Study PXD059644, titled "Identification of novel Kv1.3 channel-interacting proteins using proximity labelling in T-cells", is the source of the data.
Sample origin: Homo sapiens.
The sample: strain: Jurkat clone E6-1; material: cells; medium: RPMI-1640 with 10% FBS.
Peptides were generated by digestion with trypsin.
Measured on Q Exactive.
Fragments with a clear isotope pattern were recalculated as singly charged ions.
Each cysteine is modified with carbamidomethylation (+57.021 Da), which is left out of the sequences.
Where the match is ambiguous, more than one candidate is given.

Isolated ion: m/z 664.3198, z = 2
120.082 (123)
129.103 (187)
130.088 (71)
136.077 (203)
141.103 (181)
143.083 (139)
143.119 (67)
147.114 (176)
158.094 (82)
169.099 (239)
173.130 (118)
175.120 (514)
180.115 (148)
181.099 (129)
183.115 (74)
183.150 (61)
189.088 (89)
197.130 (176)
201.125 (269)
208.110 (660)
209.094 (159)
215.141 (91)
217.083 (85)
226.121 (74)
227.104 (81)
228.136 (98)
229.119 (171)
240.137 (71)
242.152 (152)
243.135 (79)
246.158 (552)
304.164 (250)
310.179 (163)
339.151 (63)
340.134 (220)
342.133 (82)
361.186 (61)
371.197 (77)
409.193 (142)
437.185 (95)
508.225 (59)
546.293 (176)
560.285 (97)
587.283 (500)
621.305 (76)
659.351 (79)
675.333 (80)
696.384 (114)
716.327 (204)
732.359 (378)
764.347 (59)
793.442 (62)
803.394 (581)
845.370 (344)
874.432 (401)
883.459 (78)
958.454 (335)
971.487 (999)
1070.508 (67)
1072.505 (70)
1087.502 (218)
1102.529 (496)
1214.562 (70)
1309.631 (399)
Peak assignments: 175.120 -> y1 | 304.164 -> y2 | 546.293 -> y4 | 675.333 -> y5 | 732.359 -> y6 | 803.394 -> y7 | 874.432 -> y8 | 971.487 -> y9 | 1102.529 -> y10 | 226.121 -> b2 | 158.094 -> y1-NH3 | 208.110 -> b2-H2O | 209.094 -> b2-NH3 | 339.151 -> b3-H2O | 340.134 -> b3-NH3 | 437.185 -> b4-NH3 | 508.225 -> b5-NH3 | 764.347 -> b8-H2O | 141.103 -> internal PA-CO | 143.083 -> internal AA | 169.099 -> internal PA | 215.141 -> internal EL-CO | 240.137 -> internal PAA | 243.135 -> internal EL | 371.197 -> internal AGEL
Putative peptide: QPMPAAGELEER [confident]
Modified residues: none
Calculated monoisotopic mass: 1326.6238 Da
Precursor error: +0.9 ppm
Explained intensity: 50%
Bond coverage: 9 of 11
Source protein: Formin-like protein 1 (FMNL1, O95466)
Location: 27-38
Precursor neutral mass: 1326.625 Da
Order not fixed by the main ion series: Q1-P2, L9-E10